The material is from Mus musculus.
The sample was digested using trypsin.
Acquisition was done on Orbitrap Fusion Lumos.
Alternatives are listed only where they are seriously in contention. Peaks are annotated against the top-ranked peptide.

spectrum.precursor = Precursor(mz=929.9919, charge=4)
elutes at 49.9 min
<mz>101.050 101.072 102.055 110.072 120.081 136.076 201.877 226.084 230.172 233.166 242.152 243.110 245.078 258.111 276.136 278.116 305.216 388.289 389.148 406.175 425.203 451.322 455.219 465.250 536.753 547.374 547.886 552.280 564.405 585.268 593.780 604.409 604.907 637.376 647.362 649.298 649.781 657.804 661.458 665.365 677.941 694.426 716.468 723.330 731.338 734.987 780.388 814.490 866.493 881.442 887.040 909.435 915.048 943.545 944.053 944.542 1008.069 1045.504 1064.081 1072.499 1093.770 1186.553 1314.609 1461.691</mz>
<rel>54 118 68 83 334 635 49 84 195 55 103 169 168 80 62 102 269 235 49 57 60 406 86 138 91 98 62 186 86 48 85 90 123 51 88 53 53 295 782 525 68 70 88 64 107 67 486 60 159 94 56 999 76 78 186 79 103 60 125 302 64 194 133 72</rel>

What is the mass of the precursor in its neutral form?
Multiplying (m/z − 1.00728) by 4 gives a neutral mass of 3715.938 Da.

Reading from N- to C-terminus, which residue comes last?
Lysine (K).

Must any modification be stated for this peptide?
Yes (a TMTpro tag on the N-terminus, carbamidomethylation on C1, carbamidomethylation on C17, a TMTpro tag on K21 and a TMTpro tag on K24).

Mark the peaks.
ion	m/z
immonium Q	101.07
immonium E	102.06
immonium F	120.08
immonium Y	136.08
int. LQ	242.15
int. NQ	243.11
int. DE	245.08
int. QE	258.11
int. QF	276.14
int. YN	278.12
cleaved tag	305.22
int. YNQ	406.18
y1	451.32
b1	465.25
y4^2	547.37
b2	552.28
y2	564.41
y5^2	604.41
y5^2 13C	604.91
a3	637.38
b3-H2O	647.36
y3	661.46
b3	665.37
y6^2	677.94
int. FNK(+304.21)	694.43
b4	780.39
y8^2	814.49
a5	881.44
b5	909.44
y11^2	915.05
y12^2	943.55
y13^2	1008.07
b6	1072.50
y4	1093.77
b7	1186.55
b8	1314.61
b9	1461.69

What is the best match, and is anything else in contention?
(+304.21)-C(+57.02)SIDEYNQFLQEGGGSC(+57.02)LFNK(+304.21)PLK(+304.21)
Confidence in the match: confident, 99%
Other candidates: none

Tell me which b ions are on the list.
b1, b2, b3, b4, b5, b6, b7, b8 and b9.